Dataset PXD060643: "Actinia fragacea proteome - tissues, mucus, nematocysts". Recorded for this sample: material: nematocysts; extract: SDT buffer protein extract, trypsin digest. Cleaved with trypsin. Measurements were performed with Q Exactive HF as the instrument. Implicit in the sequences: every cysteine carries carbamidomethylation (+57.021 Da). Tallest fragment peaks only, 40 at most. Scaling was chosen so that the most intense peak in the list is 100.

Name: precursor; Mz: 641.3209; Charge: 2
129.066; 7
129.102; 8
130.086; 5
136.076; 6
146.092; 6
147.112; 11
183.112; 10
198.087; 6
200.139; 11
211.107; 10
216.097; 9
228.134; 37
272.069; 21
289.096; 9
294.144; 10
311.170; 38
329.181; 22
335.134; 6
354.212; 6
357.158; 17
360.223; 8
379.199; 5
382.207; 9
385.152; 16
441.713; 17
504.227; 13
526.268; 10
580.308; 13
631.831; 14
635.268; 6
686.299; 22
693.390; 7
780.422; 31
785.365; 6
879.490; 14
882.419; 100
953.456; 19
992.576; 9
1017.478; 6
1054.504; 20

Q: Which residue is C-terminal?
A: That is lysine (K).

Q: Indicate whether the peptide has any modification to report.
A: None.

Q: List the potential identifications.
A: LNTAPVCFMTK
Chance of being right: 99%
Runners-up: -

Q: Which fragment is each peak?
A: 882.419: y7, 311.170: b3-H2O, 228.134: b2, 329.181: b3, 686.299: y5, 1054.504: y9, 953.456: y8, 441.713: y7++, 357.158: int PVC, 504.227: int PVCF, 147.112: y1, 200.139: a2, 211.107: b2-NH3, 526.268: y4, 216.097: int NT, 382.207: b4-H2O, 129.102: y1-H2O, 635.268: int PVCFM, 785.365: y6, 198.087: int NT-H2O, 379.199: y3, 130.086: y1-NH3
Probably mixed in: QCLVSLGYNVK (2+, m/z 640.84): 289.096: b2, 360.223: y3, 580.308: y5, 693.390: y6, 780.422: y7, 879.490: y8, 992.576: y9